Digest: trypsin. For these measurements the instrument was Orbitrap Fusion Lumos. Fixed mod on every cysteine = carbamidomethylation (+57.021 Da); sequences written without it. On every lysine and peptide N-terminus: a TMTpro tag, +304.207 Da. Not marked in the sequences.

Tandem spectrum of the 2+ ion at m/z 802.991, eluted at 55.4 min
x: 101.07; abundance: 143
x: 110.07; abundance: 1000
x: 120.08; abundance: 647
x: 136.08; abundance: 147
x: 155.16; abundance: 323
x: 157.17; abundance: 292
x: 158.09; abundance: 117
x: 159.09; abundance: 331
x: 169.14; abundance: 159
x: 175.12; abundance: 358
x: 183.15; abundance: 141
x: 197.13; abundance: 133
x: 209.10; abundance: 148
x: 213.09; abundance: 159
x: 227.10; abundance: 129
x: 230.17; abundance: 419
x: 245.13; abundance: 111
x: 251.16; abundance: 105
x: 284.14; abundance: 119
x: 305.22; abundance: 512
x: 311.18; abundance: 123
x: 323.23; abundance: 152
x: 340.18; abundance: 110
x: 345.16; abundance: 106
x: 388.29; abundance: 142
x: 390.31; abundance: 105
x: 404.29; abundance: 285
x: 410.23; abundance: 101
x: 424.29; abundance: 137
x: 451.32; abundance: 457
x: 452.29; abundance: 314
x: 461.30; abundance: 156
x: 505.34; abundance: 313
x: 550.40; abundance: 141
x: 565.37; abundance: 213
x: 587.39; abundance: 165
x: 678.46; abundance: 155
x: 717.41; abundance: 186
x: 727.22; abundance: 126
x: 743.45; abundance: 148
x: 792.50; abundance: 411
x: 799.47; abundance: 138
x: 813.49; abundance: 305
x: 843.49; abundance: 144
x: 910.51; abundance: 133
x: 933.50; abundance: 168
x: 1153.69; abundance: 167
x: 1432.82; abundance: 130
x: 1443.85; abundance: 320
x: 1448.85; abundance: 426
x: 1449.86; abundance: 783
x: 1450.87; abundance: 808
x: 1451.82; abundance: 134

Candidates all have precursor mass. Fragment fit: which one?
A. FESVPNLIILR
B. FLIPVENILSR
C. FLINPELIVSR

C fits best. Per candidate, the matched b and y ions number 3 for A, 5 for B and 8 for C.

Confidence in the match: very strong
Fragment annotation: 175.12 (y1 +R), 587.39 (y5), 813.49 (y7 +PE), 1153.69 (y10 +LIN), 452.29 (b1 +F), 565.37 (b2 +L), 678.46 (b3 +I), 792.50 (b4 +N), 158.09 (y1-NH3), 245.13 (y2-NH3), 910.51 (y8-NH3), 424.29 (a1), 120.08 (F immonium), 305.22 (whole tag)